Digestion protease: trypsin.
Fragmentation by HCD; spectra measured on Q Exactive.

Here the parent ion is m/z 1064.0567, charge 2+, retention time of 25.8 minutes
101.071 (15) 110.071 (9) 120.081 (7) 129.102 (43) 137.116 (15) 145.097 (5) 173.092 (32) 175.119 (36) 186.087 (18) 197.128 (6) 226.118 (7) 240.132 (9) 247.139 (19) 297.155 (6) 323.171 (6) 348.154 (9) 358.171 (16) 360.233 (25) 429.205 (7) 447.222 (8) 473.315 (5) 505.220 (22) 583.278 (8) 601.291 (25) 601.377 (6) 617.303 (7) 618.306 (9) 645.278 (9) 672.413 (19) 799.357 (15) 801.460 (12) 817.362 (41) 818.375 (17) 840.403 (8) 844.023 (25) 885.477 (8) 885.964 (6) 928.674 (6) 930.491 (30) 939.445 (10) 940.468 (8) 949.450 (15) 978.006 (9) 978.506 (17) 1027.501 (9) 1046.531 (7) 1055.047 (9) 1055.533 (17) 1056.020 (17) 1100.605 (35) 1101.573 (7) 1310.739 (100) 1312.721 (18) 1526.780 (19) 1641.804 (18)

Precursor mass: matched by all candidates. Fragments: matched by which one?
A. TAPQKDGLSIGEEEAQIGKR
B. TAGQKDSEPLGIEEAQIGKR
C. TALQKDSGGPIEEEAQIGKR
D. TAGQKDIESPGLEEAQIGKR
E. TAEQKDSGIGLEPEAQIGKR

Option B, TAGQKDSEPLGIEEAQIGKR.

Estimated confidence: secure
Peaks accounted for:
m/z 175.119: y1
m/z 360.233: y3
m/z 473.315: y4
m/z 601.377: y5
m/z 672.413: y6
m/z 801.460: y7
m/z 930.491: y8
m/z 1100.605: y10
m/z 1310.739: y12
m/z 885.477: y16++
m/z 978.006: y18++
m/z 173.092: b2
m/z 358.171: b4
m/z 601.291: b6
m/z 817.362: b8
m/z 1027.501: b10
m/z 583.278: b6-H2O
m/z 799.357: b8-H2O
m/z 145.097: a2
m/z 1055.047: parent-H2O++
m/z 1055.533: parent-NH3++
m/z 186.087: internal-GQ
m/z 429.205: internal-GQKD
m/z 101.071: imm(Q)
m/z 978.506: y18++ isotope